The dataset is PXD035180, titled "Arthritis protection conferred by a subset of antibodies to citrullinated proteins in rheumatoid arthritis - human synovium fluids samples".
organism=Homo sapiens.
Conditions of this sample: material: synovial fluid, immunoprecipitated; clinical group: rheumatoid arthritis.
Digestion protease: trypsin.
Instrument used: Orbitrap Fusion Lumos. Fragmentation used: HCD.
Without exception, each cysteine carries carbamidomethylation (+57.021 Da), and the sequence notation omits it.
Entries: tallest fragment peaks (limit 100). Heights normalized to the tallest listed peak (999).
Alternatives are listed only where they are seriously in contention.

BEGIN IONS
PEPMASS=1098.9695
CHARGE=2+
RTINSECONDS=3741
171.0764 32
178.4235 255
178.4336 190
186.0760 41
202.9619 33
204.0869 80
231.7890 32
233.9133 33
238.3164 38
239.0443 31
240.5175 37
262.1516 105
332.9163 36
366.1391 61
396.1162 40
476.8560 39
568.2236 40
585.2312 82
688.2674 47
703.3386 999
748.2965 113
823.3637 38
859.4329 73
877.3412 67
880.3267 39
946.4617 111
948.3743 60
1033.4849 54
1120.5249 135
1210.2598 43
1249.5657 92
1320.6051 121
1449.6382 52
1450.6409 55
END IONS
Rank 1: (+43.01)-YTYNYEAESSSGVPGTADSR 85%
Chemical formula: C92H133N25O38
Calculated mass: 2195.9243 Da
Bond coverage: 10 of 19
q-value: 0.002
Source protein: Apolipoprotein B-100 (APOB, P04114)
Residues: 52-71
Species: Homo sapiens
Observed mass: 2195.924 Da
Residues whose order the peaks leave open: Y1-N4, G12-V13, P14-D18, S19-R20
Labelled peaks: 262.1516 y2 | 585.2312 b4 | 703.3386 y7 | 748.2965 b5 | 859.4329 y9 | 877.3412 b6 | 946.4617 y10 | 948.3743 b7 | 1033.4849 y11 | 1120.5249 y12 | 1249.5657 y13 | 1320.6051 y14 | 1449.6382 y15 | 1450.6409 y15 iso1